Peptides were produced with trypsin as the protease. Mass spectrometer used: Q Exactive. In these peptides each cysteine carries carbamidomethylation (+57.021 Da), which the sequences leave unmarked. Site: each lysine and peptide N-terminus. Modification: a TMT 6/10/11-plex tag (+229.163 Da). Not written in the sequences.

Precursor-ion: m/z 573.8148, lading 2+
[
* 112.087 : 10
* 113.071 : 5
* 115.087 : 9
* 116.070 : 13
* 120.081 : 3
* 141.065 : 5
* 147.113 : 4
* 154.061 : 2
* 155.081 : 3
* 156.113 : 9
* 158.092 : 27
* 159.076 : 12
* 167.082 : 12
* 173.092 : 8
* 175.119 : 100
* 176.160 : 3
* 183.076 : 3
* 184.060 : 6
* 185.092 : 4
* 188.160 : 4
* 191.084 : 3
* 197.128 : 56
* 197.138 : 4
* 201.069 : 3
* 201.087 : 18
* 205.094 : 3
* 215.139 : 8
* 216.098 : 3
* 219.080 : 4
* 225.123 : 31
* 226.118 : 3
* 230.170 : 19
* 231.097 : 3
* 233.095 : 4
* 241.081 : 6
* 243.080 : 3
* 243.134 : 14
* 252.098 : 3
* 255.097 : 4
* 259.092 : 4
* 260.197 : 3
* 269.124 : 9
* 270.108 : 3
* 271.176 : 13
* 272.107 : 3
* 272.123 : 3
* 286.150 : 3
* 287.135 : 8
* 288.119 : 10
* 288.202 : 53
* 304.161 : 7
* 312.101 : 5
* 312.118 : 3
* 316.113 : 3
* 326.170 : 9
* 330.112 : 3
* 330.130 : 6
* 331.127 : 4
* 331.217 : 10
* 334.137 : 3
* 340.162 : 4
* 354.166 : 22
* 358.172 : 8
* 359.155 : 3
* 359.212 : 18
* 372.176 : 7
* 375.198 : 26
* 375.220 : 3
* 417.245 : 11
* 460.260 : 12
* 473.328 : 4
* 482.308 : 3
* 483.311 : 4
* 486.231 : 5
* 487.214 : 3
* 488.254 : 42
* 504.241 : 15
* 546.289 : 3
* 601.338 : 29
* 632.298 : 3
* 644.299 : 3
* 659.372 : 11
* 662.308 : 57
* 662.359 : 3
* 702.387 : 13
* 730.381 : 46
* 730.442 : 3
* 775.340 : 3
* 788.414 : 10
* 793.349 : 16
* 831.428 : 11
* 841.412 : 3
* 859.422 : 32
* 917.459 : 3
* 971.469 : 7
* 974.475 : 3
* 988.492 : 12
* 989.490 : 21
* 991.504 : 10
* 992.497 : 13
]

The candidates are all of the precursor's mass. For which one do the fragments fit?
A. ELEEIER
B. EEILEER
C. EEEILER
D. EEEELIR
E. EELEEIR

EELEEIR, listed as E.

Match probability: 95%
Annotation: 175.119: y1 | 288.202: y2 | 730.381: b4 | 488.254: b2 | 859.422: b5 | 601.338: b3 | 158.092: y1-NH3 | 354.166: internal ELE-H2O | 230.170: whole tag | 359.212: b1 | 271.176: y2-NH3 | 702.387: a4 | 460.260: a2 | 417.245: y3 | 659.372: y5 | 831.428: a5 | 112.087: R-NH3 immonium | 331.217: a1 | 788.414: y6 | 372.176: internal ELE | 546.289: y4 | 841.412: b5-H2O